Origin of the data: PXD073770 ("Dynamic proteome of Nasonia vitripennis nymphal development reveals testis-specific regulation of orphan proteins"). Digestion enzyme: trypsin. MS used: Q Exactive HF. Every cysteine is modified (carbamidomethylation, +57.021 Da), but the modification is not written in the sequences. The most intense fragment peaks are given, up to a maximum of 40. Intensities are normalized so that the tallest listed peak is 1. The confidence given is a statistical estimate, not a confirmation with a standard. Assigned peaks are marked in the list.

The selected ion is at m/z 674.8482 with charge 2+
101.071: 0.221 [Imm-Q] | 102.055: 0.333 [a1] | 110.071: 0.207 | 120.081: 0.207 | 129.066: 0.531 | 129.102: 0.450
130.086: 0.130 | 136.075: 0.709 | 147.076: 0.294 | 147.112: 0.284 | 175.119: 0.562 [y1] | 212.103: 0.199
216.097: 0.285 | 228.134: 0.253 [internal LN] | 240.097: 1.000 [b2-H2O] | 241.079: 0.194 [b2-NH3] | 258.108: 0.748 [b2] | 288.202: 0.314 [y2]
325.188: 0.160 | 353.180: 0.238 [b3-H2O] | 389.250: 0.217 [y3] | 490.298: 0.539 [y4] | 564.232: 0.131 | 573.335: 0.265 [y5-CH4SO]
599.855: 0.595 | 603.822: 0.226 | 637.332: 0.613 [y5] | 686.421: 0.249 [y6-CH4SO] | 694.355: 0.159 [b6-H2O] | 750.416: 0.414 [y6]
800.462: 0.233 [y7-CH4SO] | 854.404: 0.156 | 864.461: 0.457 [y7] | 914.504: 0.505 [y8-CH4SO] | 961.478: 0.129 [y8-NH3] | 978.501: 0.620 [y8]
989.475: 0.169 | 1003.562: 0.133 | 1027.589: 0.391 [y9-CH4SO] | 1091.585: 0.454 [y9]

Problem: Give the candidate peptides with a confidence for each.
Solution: EQLNNLM(ox)TTLR - 99%

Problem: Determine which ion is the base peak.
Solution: What appears at m/z 240.097 is b2-H2O, namely the first 2 residues (EQ), charge 1+ after loss of water.

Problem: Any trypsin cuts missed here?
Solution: No site was missed.

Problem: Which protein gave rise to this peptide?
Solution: Myosin heavy chain, muscle (A0A7M7PYU5), residues 713 to 723; it is shared, with other genes numbering 29.